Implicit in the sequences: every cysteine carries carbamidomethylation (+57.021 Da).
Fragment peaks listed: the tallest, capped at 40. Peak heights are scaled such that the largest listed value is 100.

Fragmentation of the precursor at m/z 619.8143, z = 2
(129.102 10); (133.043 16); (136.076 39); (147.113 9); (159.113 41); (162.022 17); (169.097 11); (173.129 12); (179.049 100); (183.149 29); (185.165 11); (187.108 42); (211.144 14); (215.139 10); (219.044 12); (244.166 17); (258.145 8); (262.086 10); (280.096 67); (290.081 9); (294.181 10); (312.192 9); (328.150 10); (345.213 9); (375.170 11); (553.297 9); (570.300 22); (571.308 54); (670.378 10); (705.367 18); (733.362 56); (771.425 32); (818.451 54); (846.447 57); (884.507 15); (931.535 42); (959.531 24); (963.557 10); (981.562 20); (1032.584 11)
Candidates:
1) RVENAYILTC | firm
PTMs: only the fixed ones | Error: +1.2 ppm | Explained intensity: 53% | Bond coverage: 5 of 9 | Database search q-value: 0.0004 | Cleavage: one end was not made by the enzyme | Order not shown by the fragments: R1-A5
Assigned peaks: 133.043 = C(cam) immonium; 136.076 = Y immonium; 179.049 = y1; 262.086 = y2-H2O; 280.096 = y2; 375.170 = y3-H2O; 570.300 = b5; 705.367 = a6; 733.362 = b6; 818.451 = a7; 846.447 = b7; 931.535 = a8; 959.531 = b8

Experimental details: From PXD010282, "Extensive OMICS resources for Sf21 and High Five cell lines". Organisms in this study: Spodoptera frugiperda and Trichoplusia ni. Sample details: strain: Sf21; material: cells; extract: tryptic peptides, high pH reversed-phase prefractionated; method: MaxQuant Andromeda peak list, HCD FTMS. The peptides come from proteins digested with trypsin. Processing: isotope clusters collapsed and converted to charge 1; other peaks left as measured.